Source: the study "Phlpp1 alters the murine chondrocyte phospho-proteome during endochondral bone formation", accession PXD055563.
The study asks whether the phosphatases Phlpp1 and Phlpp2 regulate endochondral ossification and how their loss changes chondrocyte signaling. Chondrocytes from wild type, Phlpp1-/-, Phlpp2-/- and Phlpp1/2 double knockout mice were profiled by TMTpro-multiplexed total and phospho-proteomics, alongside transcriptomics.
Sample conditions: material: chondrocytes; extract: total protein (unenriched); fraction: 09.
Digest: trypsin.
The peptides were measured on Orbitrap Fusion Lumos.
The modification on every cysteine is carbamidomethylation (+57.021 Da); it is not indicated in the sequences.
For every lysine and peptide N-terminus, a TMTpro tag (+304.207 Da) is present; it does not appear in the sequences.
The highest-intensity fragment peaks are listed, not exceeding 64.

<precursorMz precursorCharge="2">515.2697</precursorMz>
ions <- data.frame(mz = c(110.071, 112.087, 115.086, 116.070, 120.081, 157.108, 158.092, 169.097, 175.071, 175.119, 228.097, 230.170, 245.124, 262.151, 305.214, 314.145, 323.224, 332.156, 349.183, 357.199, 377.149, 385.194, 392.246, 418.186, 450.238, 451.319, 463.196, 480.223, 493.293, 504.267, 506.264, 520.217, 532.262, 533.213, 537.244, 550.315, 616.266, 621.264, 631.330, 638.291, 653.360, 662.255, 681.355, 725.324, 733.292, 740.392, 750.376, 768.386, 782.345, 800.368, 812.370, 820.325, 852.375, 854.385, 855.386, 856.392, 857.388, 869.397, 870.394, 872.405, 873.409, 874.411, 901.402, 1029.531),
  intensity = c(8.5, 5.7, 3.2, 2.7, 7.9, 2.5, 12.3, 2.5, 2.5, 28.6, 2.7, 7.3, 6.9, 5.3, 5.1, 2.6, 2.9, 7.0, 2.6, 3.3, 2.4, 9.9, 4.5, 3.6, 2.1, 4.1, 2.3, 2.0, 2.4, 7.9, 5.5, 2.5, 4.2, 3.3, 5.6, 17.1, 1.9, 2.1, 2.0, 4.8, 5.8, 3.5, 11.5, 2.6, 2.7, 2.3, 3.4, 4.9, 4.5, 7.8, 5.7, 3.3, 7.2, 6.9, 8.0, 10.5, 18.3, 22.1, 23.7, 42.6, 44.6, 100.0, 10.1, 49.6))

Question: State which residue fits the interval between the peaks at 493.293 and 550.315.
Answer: The two peaks differ by 57.022; this matches glycine (G), residue mass 57.021.

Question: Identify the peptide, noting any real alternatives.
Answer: STGMSSR (almost certain)

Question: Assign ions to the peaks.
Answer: 112.09 -> immonium R-NH3 | 157.11 -> y1-H2O | 158.09 -> y1-NH3 | 175.12 -> y1 | 245.12 -> y2-NH3 | 262.15 -> y2 | 305.21 -> tag ion | 332.16 -> y3-NH3 | 349.18 -> y3 | 377.15 -> int TGMS | 392.25 -> b1 | 463.20 -> y4-NH3 | 480.22 -> y4 | 493.29 -> b2 | 506.26 -> precursor-H2O^2+ | 520.22 -> y5-NH3 | 537.24 -> y5 | 550.32 -> b3 | 621.26 -> y6-NH3 | 638.29 -> y6 | 653.36 -> a4 | 681.36 -> b4 | 740.39 -> a5 | 750.38 -> b5-H2O | 768.39 -> b5 | 1029.53 -> precursor

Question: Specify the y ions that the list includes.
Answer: y1, y2, y3, y4, y5 and y6.

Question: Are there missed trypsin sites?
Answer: Count: 0.